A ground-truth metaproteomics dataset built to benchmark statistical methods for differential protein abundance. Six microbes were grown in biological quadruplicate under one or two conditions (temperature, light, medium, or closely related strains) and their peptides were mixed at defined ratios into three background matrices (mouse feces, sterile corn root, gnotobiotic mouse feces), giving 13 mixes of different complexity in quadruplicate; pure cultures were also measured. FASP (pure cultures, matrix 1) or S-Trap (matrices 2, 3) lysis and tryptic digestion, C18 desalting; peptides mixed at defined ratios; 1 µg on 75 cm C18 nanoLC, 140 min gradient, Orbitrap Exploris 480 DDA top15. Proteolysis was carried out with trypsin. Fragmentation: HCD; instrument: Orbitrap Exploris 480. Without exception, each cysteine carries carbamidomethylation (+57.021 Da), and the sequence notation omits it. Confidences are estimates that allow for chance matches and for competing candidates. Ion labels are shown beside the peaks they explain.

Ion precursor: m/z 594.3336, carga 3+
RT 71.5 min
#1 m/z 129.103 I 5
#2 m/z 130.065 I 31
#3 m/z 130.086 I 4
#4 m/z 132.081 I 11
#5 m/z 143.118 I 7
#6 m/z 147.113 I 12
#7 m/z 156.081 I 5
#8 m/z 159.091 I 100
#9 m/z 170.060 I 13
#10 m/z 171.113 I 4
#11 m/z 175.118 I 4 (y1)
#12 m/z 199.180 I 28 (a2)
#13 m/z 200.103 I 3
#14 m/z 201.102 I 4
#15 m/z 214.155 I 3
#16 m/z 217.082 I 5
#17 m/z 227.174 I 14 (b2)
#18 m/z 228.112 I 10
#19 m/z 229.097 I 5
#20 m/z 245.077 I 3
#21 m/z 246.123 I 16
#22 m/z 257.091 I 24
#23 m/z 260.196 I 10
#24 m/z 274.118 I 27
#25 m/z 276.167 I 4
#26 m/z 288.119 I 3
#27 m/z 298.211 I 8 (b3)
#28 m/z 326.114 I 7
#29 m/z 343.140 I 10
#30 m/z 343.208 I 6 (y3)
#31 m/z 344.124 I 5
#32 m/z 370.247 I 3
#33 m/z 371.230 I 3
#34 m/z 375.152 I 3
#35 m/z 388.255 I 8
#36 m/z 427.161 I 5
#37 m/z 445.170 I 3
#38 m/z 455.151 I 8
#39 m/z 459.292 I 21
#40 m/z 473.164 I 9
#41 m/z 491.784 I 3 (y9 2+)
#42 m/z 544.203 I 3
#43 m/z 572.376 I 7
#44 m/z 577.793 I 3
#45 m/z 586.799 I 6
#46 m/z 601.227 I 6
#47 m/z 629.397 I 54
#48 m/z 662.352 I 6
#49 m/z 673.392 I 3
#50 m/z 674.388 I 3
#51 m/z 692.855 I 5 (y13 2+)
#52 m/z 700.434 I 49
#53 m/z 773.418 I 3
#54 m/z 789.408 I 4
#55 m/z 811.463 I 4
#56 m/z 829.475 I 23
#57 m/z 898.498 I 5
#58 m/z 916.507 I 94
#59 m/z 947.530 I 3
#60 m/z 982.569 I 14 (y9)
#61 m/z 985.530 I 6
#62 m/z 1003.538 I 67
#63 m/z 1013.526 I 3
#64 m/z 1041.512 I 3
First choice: LIAVSADEPAETLKPAR
How sure: high
Alternatives: nothing close
Chemical formula: C78H133N21O26 | Precursor mass error: +3.3 ppm | Intensity explained: 10% | Cleavages seen: 6 of 16 | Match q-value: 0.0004 | Protein: Cytochrome c-type biogenesis protein (cycH, Q1MJC9) | Location: 72-88 | Taxon: Rhizobium johnstonii | Measured neutral mass: 1779.979 Da | Order not shown by the fragments: S5-E8, P9-K14, P15-A16
Probable second peptide in the scan: WSSEAGLAQLK (2+, m/z 595.31): y1 147.113, y2 260.196, b2 274.118, y3 388.255, y4 459.292, y5 572.376, y6 629.397, y7 700.434, y8 829.475, y9 916.507, y10 1003.538